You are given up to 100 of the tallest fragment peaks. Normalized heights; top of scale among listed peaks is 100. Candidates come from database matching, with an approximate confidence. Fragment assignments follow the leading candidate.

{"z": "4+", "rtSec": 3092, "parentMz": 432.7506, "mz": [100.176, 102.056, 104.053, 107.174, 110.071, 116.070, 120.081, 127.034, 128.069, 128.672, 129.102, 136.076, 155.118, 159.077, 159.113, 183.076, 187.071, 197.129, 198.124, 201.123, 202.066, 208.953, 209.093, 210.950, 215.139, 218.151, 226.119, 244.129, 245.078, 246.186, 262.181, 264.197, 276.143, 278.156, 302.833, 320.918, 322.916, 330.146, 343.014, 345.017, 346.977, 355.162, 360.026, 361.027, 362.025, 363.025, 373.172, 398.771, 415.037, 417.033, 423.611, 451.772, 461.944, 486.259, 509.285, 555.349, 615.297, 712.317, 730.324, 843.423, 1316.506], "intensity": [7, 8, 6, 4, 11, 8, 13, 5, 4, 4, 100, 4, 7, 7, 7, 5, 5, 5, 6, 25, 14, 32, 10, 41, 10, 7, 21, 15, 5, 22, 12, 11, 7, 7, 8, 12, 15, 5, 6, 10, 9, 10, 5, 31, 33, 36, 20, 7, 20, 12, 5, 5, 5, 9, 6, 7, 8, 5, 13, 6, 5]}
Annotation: 244.129: b2; 373.172: b3; 486.259: b4; 615.297: b5; 730.324: b6; 843.423: b7; 509.285: b13^3; 226.119: b2-H2O; 355.162: b3-H2O; 712.317: b6-H2O; 102.056: imm. E
Sequences that fit:
  DKEIEDLKIKVVDLA: 90%
Modified residues: none; Elemental formula: C77H134N18O26; Explained intensity: 16%; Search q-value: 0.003; Protein: Troponin I (B9VJM2); Position in protein: 86-100; Precursor neutral mass: 1726.973 Da

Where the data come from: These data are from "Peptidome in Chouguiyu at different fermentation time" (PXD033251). The sample under study is from Siniperca chuatsi. Sample details: material: fermented fish (Chouguiyu); treatment: spontaneous fermentation; time: 8 days fermentation; extract: peptide extract (0.01 M HCl, ethanol deproteinised). Digestion protocol: none (no protease). Fragment spectra were generated by HCD and measured on Q Exactive HF.